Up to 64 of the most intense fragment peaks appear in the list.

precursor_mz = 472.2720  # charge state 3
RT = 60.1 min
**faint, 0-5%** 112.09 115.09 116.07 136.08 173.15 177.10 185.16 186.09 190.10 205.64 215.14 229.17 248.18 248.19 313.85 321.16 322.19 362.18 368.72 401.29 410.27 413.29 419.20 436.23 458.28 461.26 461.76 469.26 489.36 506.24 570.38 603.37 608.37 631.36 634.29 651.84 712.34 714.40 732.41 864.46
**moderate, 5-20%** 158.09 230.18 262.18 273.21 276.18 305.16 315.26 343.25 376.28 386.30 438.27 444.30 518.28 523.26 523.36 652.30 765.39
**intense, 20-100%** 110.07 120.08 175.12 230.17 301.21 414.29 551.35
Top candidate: [TMT6plex]-ALHVLESGGFR
Conf.: very strong
Modifications: a TMT 6/10/11-plex tag on the N-terminus
Error: +0.7 ppm
Bond coverage: 9 of 10
Protein match: Pyrroline-5-carboxylate reductase 1, mitochondrial (PYCR1, P32322)
Organism: Homo sapiens
Termini: one end was not made by the enzyme
Ions assigned: H immonium = 110.07, R-NH3 immonium = 112.09, F immonium = 120.08, y1-NH3+ = 158.09, y1+ = 175.12, intact tag = 230.17, a1+ = 273.21, b3++ = 276.18, b1+ = 301.21, y2-NH3+ = 305.16, y2+ = 322.19, y3-NH3+ = 362.18, a2+ = 386.30, b2+ = 414.29, y4-NH3+ = 419.20, y4+ = 436.23, y5-NH3+ = 506.24, y5+ = 523.26, a3+ = 523.36, b3+ = 551.35, y6-H2O+ = 634.29, y6+ = 652.30, y7+ = 765.39, y8+ = 864.46

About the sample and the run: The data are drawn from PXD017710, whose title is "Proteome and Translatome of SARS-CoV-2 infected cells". The sample was sourced from Homo sapiens. Cleavage enzyme: trypsin. Fragmentation was carried out by HCD, with Q Exactive HF as the instrument.